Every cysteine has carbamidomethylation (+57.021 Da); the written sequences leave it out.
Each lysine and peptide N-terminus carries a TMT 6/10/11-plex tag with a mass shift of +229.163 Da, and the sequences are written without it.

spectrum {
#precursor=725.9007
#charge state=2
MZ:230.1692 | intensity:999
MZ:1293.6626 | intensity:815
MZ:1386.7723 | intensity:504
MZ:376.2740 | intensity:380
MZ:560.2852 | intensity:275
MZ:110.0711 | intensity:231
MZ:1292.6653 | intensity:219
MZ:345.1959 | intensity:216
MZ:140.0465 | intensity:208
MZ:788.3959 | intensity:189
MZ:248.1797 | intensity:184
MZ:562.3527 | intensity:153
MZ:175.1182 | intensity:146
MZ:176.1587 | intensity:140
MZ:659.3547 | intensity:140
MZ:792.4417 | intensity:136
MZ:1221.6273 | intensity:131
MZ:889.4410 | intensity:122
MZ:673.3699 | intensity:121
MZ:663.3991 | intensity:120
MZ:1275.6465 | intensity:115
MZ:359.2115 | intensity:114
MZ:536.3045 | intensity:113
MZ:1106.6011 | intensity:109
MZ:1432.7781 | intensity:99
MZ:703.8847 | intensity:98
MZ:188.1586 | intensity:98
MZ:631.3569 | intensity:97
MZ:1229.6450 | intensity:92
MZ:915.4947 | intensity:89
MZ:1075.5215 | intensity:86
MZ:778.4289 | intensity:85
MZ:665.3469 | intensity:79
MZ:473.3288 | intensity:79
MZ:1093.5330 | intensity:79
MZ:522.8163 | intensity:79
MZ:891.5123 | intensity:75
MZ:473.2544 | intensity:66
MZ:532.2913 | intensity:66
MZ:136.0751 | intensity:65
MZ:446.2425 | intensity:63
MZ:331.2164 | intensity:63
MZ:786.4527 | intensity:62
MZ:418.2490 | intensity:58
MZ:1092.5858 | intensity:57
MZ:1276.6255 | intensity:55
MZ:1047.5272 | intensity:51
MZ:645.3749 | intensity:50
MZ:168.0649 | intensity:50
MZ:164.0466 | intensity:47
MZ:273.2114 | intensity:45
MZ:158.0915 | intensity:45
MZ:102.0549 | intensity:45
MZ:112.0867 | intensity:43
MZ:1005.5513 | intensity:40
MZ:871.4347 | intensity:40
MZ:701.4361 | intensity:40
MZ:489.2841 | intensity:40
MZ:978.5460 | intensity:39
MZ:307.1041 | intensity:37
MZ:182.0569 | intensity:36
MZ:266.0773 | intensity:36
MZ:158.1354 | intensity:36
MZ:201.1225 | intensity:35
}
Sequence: ENSLLECK (confidence 99%)
Mods: only the fixed ones; Matched intensity: 35%; Bonds covered: 7 of 7; Neutral mass: 1449.787 Da; Order not fixed by the main ion series: none
Annotated peaks: 230.1692 whole tag | 376.2740 y_1 | 560.2852 b_3 | 673.3699 b_4 | 359.2115 b_1 | 536.3045 y_2 | 915.4947 b_6 | 1075.5215 b_7 | 778.4289 y_4 | 665.3469 y_3 | 891.5123 y_5 | 473.2544 b_2 | 532.2913 a_3 | 331.2164 a_1 | 786.4527 b_5 | 1092.5858 y_7 | 1047.5272 a_7 | 645.3749 a_4 | 102.0549 E immonium | 978.5460 y_6

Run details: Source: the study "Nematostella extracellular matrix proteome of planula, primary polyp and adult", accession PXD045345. Organism of origin: Nematostella vectensis. The sample: material: decellularized mesoglea (extracellular matrix). The proteins were cleaved with trypsin. The instrument in this experiment was Q Exactive.